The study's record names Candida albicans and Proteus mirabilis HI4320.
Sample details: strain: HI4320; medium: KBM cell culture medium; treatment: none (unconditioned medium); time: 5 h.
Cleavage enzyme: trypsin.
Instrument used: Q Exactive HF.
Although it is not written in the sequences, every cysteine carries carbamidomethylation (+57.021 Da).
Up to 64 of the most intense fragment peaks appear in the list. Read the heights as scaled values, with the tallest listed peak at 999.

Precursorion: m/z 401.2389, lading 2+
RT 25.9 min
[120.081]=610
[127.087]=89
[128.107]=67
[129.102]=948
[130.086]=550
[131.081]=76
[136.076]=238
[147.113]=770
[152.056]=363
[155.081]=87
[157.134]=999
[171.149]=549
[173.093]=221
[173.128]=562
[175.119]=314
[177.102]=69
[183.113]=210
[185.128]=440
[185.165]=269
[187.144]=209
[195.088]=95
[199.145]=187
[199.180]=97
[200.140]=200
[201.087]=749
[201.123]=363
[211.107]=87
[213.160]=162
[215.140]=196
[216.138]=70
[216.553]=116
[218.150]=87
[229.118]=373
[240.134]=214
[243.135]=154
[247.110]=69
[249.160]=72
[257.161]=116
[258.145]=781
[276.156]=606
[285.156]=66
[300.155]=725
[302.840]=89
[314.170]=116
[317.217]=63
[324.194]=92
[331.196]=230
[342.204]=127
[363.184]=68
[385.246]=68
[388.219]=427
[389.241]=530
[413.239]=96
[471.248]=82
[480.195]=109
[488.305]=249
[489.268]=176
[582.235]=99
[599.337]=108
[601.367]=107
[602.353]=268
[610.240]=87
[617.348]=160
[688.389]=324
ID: LAEVIEK
Reliability: 0.50
Could also be: IAEVLEK (0.50)
I/L variants: identical fragment masses.
Neutral mass: 800.463 Da
Explained peaks under the best match: 147.113 (y1) | 276.156 (y2) | 389.241 (y3) | 488.305 (y4) | 617.348 (y5) | 688.389 (y6) | 185.128 (b2) | 314.170 (b3) | 413.239 (b4) | 129.102 (y1-H2O) | 130.086 (y1-NH3) | 258.145 (y2-H2O) | 599.337 (y5-H2O) | 157.134 (a2) | 385.246 (a4) | 300.155 (int. AEV) | 342.204 (int. EVI)